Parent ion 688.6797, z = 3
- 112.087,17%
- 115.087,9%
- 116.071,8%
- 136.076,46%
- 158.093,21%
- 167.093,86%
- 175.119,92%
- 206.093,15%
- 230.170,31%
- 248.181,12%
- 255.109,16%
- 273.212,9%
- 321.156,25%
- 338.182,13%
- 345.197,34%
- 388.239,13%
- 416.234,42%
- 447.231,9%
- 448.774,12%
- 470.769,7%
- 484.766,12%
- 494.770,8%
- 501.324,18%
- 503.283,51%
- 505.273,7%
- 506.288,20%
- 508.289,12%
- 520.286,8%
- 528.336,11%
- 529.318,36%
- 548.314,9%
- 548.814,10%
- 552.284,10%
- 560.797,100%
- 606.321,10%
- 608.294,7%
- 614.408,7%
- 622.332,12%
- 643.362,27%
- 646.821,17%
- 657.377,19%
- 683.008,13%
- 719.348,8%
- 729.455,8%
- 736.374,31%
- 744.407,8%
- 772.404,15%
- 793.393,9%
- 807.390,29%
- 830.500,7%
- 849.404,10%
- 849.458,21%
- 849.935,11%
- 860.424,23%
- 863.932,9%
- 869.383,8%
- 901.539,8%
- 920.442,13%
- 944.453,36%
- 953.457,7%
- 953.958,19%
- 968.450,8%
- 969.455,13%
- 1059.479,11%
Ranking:
1. (+229.16)-DALNEGDDRINNGIYR	firm
Modified residues: a TMT 6/10/11-plex tag on the N-terminus; From protein: Photosystem II extrinsic protein U (psbU, Q31M07); Location: 121-136
Labelled peaks: 175.119 [y1]; 338.182 [y2]; 508.289 [y4]; 622.332 [y5]; 736.374 [y6]; 849.458 [y7]; 503.283 [y8++]; 560.797 [y9++]; 646.821 [y11++]; 860.424 [y15++]; 345.197 [b1]; 416.234 [b2]; 529.318 [b3]; 643.362 [b4]; 772.404 [b5]; 944.453 [b7]; 1059.479 [b8]; 608.294 [b9++]; 807.390 [b13++]; 863.932 [b14++]; 158.093 [y1-NH3]; 321.156 [y2-NH3]; 719.348 [y6-NH3]; 494.770 [y8-NH3++]; 552.284 [y9-NH3++]; 388.239 [a2]; 501.324 [a3]; 744.407 [a5]; 683.008 [p-NH3+++]; 112.087 [imm(R-NH3)]; 136.076 [imm(Y)]; 230.170 [tag ion]

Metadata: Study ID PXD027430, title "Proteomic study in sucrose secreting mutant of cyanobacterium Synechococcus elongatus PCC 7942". Species: Synechococcus elongatus PCC 7942 = FACHB-805. Proteomic analysis of a Synechococcus elongatus PCC 7942 strain engineered for inducible sucrose secretion, to see how sucrose export changes the proteome. Samples were TMT-labelled and pooled, so the single run holds several conditions mixed together. The sample: strain: PCC 7942. The protease here was trypsin. Measurements were performed with Q Exactive HF as the instrument.